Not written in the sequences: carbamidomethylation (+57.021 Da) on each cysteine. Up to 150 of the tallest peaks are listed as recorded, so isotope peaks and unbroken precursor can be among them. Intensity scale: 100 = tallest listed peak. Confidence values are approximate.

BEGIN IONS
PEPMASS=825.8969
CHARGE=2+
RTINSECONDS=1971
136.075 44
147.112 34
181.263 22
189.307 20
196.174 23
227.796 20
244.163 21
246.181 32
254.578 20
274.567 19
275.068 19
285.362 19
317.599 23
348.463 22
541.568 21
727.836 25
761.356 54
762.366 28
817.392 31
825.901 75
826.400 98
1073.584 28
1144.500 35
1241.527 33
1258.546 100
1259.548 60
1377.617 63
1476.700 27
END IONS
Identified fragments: Y immonium = 136.075 | y1 = 147.112 | y2 = 246.181 | b6 = 761.356 | b6 M+1 = 762.366 | parent²⁺ = 825.901 | parent²⁺ M+1 = 826.400 | b9 = 1144.500 | b10-NH3 = 1241.527 | b10 = 1258.546 | b10 M+1 = 1259.548
Putative peptide: QYRPTDYYGNFVK, probability 0.90
Elemental formula: C77H107N19O22
Theoretical neutral mass: 1649.7838 Da
Share of listed intensity explained: 58%
Cleavages seen: 5 of 12
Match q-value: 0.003
Taxon: Flavobacterium johnsoniae
Measured neutral mass: 1649.779 Da

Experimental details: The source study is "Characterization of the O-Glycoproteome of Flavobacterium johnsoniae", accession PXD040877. The sample was prepared from Flavobacterium johnsoniae UW101. Sample conditions: strain: UW101; extract: SDS-PAGE gel bands, trypsin digest. Proteolysis was carried out with trypsin. Spectra were acquired on Orbitrap Fusion Lumos.